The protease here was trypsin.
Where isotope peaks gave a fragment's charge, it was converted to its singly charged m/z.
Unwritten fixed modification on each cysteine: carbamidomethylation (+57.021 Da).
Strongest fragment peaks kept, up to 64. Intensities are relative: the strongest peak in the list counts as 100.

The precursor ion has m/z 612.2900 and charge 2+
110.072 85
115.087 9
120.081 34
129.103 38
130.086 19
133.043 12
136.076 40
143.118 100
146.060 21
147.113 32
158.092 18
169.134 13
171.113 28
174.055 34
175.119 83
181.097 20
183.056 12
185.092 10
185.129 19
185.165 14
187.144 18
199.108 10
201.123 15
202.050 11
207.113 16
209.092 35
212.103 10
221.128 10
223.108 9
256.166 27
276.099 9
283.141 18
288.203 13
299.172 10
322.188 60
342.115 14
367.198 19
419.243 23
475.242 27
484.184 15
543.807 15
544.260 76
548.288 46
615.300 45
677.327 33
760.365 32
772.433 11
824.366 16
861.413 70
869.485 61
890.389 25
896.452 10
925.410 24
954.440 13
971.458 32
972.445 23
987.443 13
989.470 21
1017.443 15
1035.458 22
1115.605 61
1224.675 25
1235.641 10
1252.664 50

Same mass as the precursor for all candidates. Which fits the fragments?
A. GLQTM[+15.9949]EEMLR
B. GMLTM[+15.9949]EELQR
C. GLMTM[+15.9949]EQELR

A, which is GLQTM[+15.9949]EEMLR. Matched b and y ions per candidate: 9 for A, 1 for B and 3 for C.

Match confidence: near certain
Interpreted peaks: a2 143.12, y1-17 158.09, b2 171.11, y1 175.12, y2 288.20, b3 299.17, y3 419.24, y4 548.29, y5 677.33, y6-64 760.37, y6 824.37, y7-64 861.41, y7 925.41, y8-64 989.47, y8-18 1035.46